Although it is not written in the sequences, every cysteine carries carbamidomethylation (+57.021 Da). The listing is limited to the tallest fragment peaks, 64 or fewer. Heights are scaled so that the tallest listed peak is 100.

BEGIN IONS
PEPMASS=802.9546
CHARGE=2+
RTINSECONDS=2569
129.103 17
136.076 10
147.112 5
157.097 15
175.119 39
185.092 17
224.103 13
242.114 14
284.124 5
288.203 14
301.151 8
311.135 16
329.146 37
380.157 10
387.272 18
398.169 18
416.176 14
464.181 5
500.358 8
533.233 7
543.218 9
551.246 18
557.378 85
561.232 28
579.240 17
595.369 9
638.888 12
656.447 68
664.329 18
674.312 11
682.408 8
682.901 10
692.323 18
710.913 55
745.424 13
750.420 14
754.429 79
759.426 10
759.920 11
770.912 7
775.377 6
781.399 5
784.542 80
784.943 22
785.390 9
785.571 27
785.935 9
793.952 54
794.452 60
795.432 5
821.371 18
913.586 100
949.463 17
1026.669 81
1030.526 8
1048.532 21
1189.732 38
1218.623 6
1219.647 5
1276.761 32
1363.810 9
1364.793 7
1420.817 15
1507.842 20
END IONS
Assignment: PSGSSYLEKVGLVLR (0.99)
Elemental formula: C72H121N19O22 | Theoretical neutral mass: 1603.8934 Da | Precursor mass error: +0.8 ppm | Cleavages seen: 14 of 14 | Neutral mass: 1603.895 Da
Explained peaks: 136.076: immonium Y, 157.097: a2, 175.119: y1, 185.092: b2, 224.103: b3-H2O, 242.114: b3, 288.203: y2, 301.151: a4, 311.135: b4-H2O, 329.146: b4, 387.272: y3, 398.169: b5-H2O, 416.176: b5, 500.358: y4, 551.246: a6, 557.378: y5, 561.232: b6-H2O, 579.240: b6, 595.369: y10^2, 638.888: y11^2, 656.447: y6, 664.329: a7, 674.312: b7-H2O, 682.408: y12^2, 692.323: b7, 710.913: y13^2, 745.424: y14-H2O^2, 754.429: y14^2, 784.542: y7, 793.952: precursor-H2O^2, 794.452: precursor-H2O^2 M+1, 821.371: b8, 913.586: y8, 949.463: b9, 1026.669: y9, 1030.526: b10-H2O, 1048.532: b10, 1189.732: y10, 1276.761: y11, 1420.817: y13, 1507.842: y14

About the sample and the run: Conditions of this sample: run type: standard. The experiment used HCD for fragmentation. The peptides are synthetic standards.